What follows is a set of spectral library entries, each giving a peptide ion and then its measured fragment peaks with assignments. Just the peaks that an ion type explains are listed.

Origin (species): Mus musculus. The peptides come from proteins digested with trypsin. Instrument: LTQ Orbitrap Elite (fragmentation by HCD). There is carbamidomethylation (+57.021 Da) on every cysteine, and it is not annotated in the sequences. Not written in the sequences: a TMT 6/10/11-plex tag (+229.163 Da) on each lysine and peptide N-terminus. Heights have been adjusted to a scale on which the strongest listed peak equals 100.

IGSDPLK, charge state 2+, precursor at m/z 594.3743
230.170: 100 <tag ion>;
315.259: 21 <a1>;
343.256: 16 <b1>;
376.276: 38 <y1>;
400.277: 9 <b2>;
459.312: 4 <a3>;
487.308: 8 <b3>;
489.360: 6 <y2>;
568.406: 2 <y3-H2O>;
584.330: 2 <b4-H2O>;
585.366: 3 <precursor-H2O++>;
586.414: 97 <y3>;
602.335: 87 <b4>;
684.416: 1 <y4-NH3>;
699.395: 3 <b5>;
701.446: 4 <y4>;
784.478: 4 <a6>;
788.472: 2 <y5>;
812.470: 6 <b6>;
845.493: 15 <y6>
Confidence: near certain, 99%

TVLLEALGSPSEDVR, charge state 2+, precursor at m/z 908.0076
175.119: 30 <y1>;
230.170: 48 <tag ion>;
274.188: 100 <y2>;
303.223: 15 <a1>;
331.217: 33 <b1>;
402.291: 10 <a2>;
429.163: 15 <int PSED>;
430.291: 37 <b2>;
515.380: 11 <a3>;
543.368: 36 <b3>;
656.453: 19 <b4>;
757.502: 11 <a5>;
785.500: 21 <b5>;
856.527: 13 <b6>;
1030.519: 10 <y10>;
1272.640: 10 <y12>;
1385.707: 8 <y13>
Confidence: near certain, 99%

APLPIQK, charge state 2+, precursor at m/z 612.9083
183.149: 13 <int PL-CO>;
211.145: 10 <int PL>;
230.170: 100 <tag ion>;
273.213: 34 <a1>;
301.208: 39 <b1>;
308.197: 2 <int PLP>;
339.203: 5 <int PIQ>;
357.740: 5 <y4++>;
376.276: 45 <y1>;
398.260: 11 <b2>;
483.349: 10 <a3>;
486.322: 2 <y2-H2O>;
487.308: 10 <y2-NH3>;
504.335: 31 <y2>;
511.346: 15 <b3>;
617.419: 5 <y3>;
714.471: 55 <y4>;
721.485: 4 <b5>;
827.561: 6 <y5>;
924.608: 22 <y6>
Confidence: near certain, 99%

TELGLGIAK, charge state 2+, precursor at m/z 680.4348
230.171: 100 <tag ion>;
303.222: 5 <a1>;
331.217: 8 <b1>;
376.275: 26 <y1>;
432.267: 8 <a2>;
447.311: 16 <y2>;
460.259: 20 <b2>;
560.397: 6 <y3>;
573.345: 10 <b3>;
617.421: 13 <y4>;
630.368: 18 <b4>;
743.449: 10 <b5>;
787.519: 10 <y6>;
800.469: 16 <b6>;
913.553: 9 <b7>
Confidence: near certain, 99%

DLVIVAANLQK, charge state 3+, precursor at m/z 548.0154
230.170: 100 <tag ion>;
345.199: 16 <b1>;
376.276: 90 <y1>;
430.287: 9 <a2>;
458.283: 29 <b2>;
487.311: 19 <y2-NH3>;
504.333: 41 <y2>;
557.350: 55 <b3>;
617.415: 15 <y3>;
670.438: 59 <b4>;
769.503: 22 <b5>
Confidence: near certain, 99%